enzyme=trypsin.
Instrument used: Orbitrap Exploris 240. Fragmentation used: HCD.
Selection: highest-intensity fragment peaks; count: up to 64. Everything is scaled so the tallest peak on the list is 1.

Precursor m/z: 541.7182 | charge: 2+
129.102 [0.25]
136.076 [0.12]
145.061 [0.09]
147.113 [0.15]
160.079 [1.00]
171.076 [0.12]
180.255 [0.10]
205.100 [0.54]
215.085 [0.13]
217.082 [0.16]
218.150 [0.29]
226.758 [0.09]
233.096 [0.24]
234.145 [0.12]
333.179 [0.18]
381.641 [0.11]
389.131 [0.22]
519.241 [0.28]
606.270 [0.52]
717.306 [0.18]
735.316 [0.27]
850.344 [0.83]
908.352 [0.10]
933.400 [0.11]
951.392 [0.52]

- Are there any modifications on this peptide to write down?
  No reportable modification.

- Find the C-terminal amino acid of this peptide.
  It is lysine (K).

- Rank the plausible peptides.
  MTDESGEDAK [0.99]

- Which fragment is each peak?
    850.344 y8
  205.100 a2
  951.392 y9
  606.270 y6
  218.150 y2
  519.241 y5
  735.316 y7
  129.102 y1-H2O
  233.096 b2
  389.131 DESG internal
  333.179 y3
  717.306 y7-H2O
  217.082 TD internal
  147.113 y1
  215.085 b2-H2O
  145.061 SG internal

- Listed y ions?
  y1, y2, y3, y5, y6, y7, y8 and y9.

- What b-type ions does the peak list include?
  b2.

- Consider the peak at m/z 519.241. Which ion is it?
  Peak at m/z 519.241, assigned y5: the last 5 residues (GEDAK), charge 1+.